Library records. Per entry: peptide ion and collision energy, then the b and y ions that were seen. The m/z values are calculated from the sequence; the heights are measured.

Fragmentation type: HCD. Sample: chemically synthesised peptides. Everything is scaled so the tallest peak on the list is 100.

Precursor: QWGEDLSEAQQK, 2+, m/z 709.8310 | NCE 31
BEGIN PEAKS
(147.113, 18) [y_1]
(275.171, 24) [y_2]
(315.145, 13) [b_2]
(403.230, 13) [y_3]
(474.267, 45) [y_4]
(603.310, 32) [y_5]
(645.802, 3) [y_11²⁺]
(690.342, 100) [y_6]
(803.426, 46) [y_7]
(918.453, 57) [y_8]
(1047.495, 15) [y_9]
(1104.517, 94) [y_10]
(1290.596, 4) [y_11]
END PEAKS

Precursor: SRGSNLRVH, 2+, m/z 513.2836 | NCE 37
BEGIN PEAKS
(156.077, 100) [y_1]
(244.140, 4) [b_2]
(255.145, 7) [y_2]
(386.215, 22) [b_7²⁺]
(502.237, 10) [b_5]
(524.330, 5) [y_4]
(615.321, 5) [b_6]
(725.405, 4) [y_6]
(782.427, 24) [y_7]
END PEAKS

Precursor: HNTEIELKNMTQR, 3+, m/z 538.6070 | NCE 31
BEGIN PEAKS
(175.119, 10) [y_1]
(252.109, 20) [b_2]
(298.145, 1) [b_5²⁺]
(303.178, 2) [y_2]
(353.157, 4) [b_3]
(389.205, 17) [y_6²⁺]
(404.225, 15) [y_3]
(445.747, 21) [y_7²⁺]
(482.199, 20) [b_4]
(510.269, 3) [y_8²⁺]
(535.266, 25) [y_4]
(540.278, 6) [b_9²⁺]
(566.811, 10) [y_9²⁺]
(595.283, 23) [b_5]
(631.332, 2) [y_10²⁺]
(649.309, 100) [y_5]
(681.856, 17) [y_11²⁺]
(724.326, 45) [b_6]
(738.877, 36) [y_12²⁺]
(777.404, 39) [y_6]
(837.410, 20) [b_7]
(890.488, 20) [y_7]
(965.505, 2) [b_8]
(1019.530, 9) [y_8]
(1132.614, 1) [y_9]
END PEAKS

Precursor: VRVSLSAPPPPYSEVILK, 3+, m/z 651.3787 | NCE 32
BEGIN PEAKS
(147.113, 7) [y_1]
(187.144, 1) [y_3²⁺]
(256.177, 1) [b_2]
(260.197, 4) [y_2]
(321.700, 1) [b_6²⁺]
(357.219, 5) [b_7²⁺]
(373.281, 2) [y_3]
(405.745, 10) [b_8²⁺]
(442.277, 1) [b_4]
(454.272, 4) [b_9²⁺]
(472.349, 2) [y_4]
(474.774, 4) [y_8²⁺]
(502.798, 2) [b_10²⁺]
(523.300, 26) [y_9²⁺]
(555.361, 2) [b_5]
(571.826, 24) [y_10²⁺]
(601.392, 1) [y_5]
(620.353, 33) [y_11²⁺]
(642.393, 11) [b_6]
(688.424, 2) [y_6]
(713.430, 100) [b_7]
(810.483, 5) [b_8]
(851.487, 3) [y_7]
(907.536, 2) [b_9]
(948.540, 20) [y_8]
(1045.593, 31) [y_9]
(1142.646, 18) [y_10]
(1239.698, 2) [y_11]
END PEAKS

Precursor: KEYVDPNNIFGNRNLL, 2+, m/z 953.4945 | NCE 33
BEGIN PEAKS
(245.186, 1) [y_2]
(258.145, 14) [b_2]
(421.208, 16) [b_3]
(515.330, 4) [y_4]
(520.277, 13) [b_4]
(629.373, 4) [y_5]
(635.304, 44) [b_5]
(686.394, 19) [y_6]
(732.356, 1) [b_6]
(831.405, 3) [b_14²⁺]
(833.463, 28) [y_7]
(887.947, 5) [b_15²⁺]
(889.447, 2) [y_15²⁺]
(946.547, 9) [y_8]
(960.442, 2) [b_8]
(1060.590, 7) [y_9]
(1073.526, 4) [b_9]
(1174.633, 4) [y_10]
(1220.595, 1) [b_10]
(1271.686, 100) [y_11]
(1386.712, 15) [y_12]
(1485.781, 3) [y_13]
END PEAKS

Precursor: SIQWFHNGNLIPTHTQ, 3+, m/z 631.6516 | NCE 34
BEGIN PEAKS
(147.076, 34) [y_1]
(201.123, 23) [b_2]
(248.124, 10) [y_2]
(292.145, 12) [y_5²⁺]
(329.182, 9) [b_3]
(385.183, 21) [y_3]
(486.231, 8) [y_4]
(515.261, 3) [b_4]
(583.283, 100) [y_5]
(696.367, 9) [y_6]
(809.452, 8) [y_7]
(1084.496, 13) [b_9]
(1094.559, 7) [y_10]
(1197.580, 12) [b_10]
END PEAKS

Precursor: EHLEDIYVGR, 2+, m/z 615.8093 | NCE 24
BEGIN PEAKS
(175.119, 3) [y_1]
(232.140, 22) [y_2]
(267.109, 93) [b_2]
(331.209, 13) [y_3]
(380.193, 42) [b_3]
(482.759, 1) [y_8²⁺]
(494.272, 34) [y_4]
(509.235, 10) [b_4]
(551.288, 47) [y_9²⁺]
(607.356, 27) [y_5]
(624.262, 10) [b_5]
(722.383, 37) [y_6]
(737.346, 7) [b_6]
(851.426, 65) [y_7]
(900.410, 3) [b_7]
(964.510, 100) [y_8]
(999.478, 4) [b_8]
(1056.500, 1) [b_9]
(1101.569, 1) [y_9]
END PEAKS

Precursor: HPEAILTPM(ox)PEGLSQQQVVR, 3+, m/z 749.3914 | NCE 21
BEGIN PEAKS
(175.119, 14) [y_1]
(235.119, 4) [b_2]
(274.187, 12) [y_2]
(373.256, 8) [y_3]
(381.711, 3) [b_7²⁺]
(422.735, 4) [y_7²⁺]
(430.237, 4) [b_8²⁺]
(435.199, 1) [b_4]
(479.277, 1) [y_8²⁺]
(501.314, 7) [y_4]
(503.755, 8) [b_9²⁺]
(507.788, 2) [y_9²⁺]
(548.283, 6) [b_5]
(616.803, 6) [b_11²⁺]
(620.836, 100) [y_11²⁺]
(629.373, 12) [y_5]
(645.313, 15) [b_12²⁺]
(661.367, 15) [b_6]
(694.354, 1) [y_12²⁺]
(701.855, 12) [b_13²⁺]
(742.880, 89) [y_13²⁺]
(757.432, 11) [y_6]
(762.414, 68) [b_7]
(793.404, 6) [y_14²⁺]
(809.401, 1) [b_15²⁺]
(844.464, 38) [y_7]
(873.430, 4) [b_16²⁺]
(937.459, 4) [b_17²⁺]
(957.548, 5) [y_8]
(986.993, 7) [b_18²⁺]
(1006.503, 46) [b_9]
(1014.569, 27) [y_9]
(1036.528, 6) [b_19²⁺]
(1143.612, 2) [y_10]
(1232.598, 2) [b_11]
(1240.664, 61) [y_11]
(1289.620, 2) [b_12]
(1387.700, 2) [y_12]
(1402.703, 2) [b_13]
(1484.753, 1) [y_13]
END PEAKS

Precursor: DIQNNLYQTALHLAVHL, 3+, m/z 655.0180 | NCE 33
BEGIN PEAKS
(132.102, 45) [y_1]
(229.118, 80) [b_2]
(269.161, 100) [y_2]
(345.208, 10) [y_6²⁺]
(357.177, 21) [b_3]
(368.229, 21) [y_3]
(401.750, 6) [y_7²⁺]
(437.269, 9) [y_8²⁺]
(439.266, 35) [y_4]
(487.793, 20) [y_9²⁺]
(551.822, 23) [y_10²⁺]
(552.350, 23) [y_5]
(633.354, 72) [y_11²⁺]
(689.409, 38) [y_6]
(689.896, 25) [y_12²⁺]
(698.347, 7) [b_6]
(746.917, 11) [y_13²⁺]
(802.493, 20) [y_7]
(803.939, 19) [y_14²⁺]
(867.968, 14) [y_15²⁺]
(873.531, 20) [y_8]
(974.578, 27) [y_9]
(1102.637, 19) [y_10]
(1265.700, 19) [y_11]
END PEAKS

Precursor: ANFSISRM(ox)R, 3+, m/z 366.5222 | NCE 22
BEGIN PEAKS
(175.119, 2) [y_1]
(186.087, 18) [b_2]
(239.631, 1) [y_3²⁺]
(283.147, 6) [y_4²⁺]
(322.154, 1) [y_2]
(333.156, 1) [b_3]
(339.689, 23) [y_5²⁺]
(383.205, 35) [y_6²⁺]
(456.740, 100) [y_7²⁺]
(478.255, 1) [y_3]
(513.761, 45) [y_8²⁺]
(533.272, 1) [b_5]
(565.287, 1) [y_4]
END PEAKS

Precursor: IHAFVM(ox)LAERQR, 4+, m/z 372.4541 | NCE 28
BEGIN PEAKS
(175.119, 12) [y_1]
(230.143, 6) [y_3²⁺]
(251.150, 18) [b_2]
(284.666, 2) [b_5²⁺]
(294.664, 4) [y_4²⁺]
(303.178, 3) [y_2]
(322.187, 30) [b_3]
(330.183, 35) [y_5²⁺]
(386.725, 100) [y_6²⁺]
(414.725, 8) [b_7²⁺]
(458.575, 2) [y_11³⁺]
(459.279, 2) [y_3]
(460.243, 44) [y_7²⁺]
(469.256, 30) [b_4]
(509.777, 7) [y_8²⁺]
(568.324, 25) [b_5]
(618.830, 1) [y_10²⁺]
(659.358, 1) [y_5]
(715.360, 2) [b_6]
END PEAKS

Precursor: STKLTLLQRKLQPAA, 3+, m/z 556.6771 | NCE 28
BEGIN PEAKS
(161.092, 22) [y_2]
(189.087, 15) [b_2]
(258.145, 76) [y_3]
(317.182, 8) [b_3]
(386.203, 4) [y_4]
(392.245, 2) [y_7²⁺]
(430.266, 17) [b_4]
(512.817, 4) [y_9²⁺]
(521.324, 22) [b_9²⁺]
(531.314, 6) [b_5]
(569.359, 5) [y_10²⁺]
(585.372, 7) [b_10²⁺]
(619.883, 47) [y_11²⁺]
(627.382, 1) [y_6]
(641.914, 15) [b_11²⁺]
(644.398, 9) [b_6]
(676.425, 100) [y_12²⁺]
(705.943, 76) [b_12²⁺]
(740.472, 86) [y_13²⁺]
(757.482, 3) [b_7]
(789.988, 2) [b_14²⁺]
(790.996, 5) [y_14²⁺]
(911.542, 3) [y_8]
END PEAKS